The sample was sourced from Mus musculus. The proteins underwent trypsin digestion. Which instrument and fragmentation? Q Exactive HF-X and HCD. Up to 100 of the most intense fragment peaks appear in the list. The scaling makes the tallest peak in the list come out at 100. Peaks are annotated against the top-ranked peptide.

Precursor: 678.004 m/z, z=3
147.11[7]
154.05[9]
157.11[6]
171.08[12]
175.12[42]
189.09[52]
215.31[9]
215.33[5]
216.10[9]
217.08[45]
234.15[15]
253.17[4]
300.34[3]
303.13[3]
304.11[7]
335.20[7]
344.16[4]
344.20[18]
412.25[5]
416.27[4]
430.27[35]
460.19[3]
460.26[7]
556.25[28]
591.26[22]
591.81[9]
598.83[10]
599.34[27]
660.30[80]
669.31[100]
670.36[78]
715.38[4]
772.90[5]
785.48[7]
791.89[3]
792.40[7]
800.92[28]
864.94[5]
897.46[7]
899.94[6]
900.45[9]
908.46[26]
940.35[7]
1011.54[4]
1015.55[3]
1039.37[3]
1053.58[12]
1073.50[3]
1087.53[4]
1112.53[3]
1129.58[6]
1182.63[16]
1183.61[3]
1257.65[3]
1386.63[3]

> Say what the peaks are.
[(147.11, "y1 +K"), (234.15, "y2 +S"), (430.27, "y4 +PV"), (785.48, "y7 +LNK"), (1015.55, "y9 +DD"), (1129.58, "y10 +N"), (715.38, "y13^2+ +ATK"), (800.92, "y15^2+ +GN"), (864.94, "y16^2+ +Q"), (908.46, "y17^2+ +S"), (217.08, "b2 +SE"), (304.11, "b3 +S"), (899.94, "b17^2+"), (412.25, "y4-18"), (792.40, "y15-17^2+"), (189.09, "a2"), (344.16, "internal GNAT")]

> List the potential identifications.
SESQGNATKNDDLNKPVSK (confidence 99%)

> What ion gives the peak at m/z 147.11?
The identity of the m/z 147.11 peak is y1: the last residue (K), charge 1+.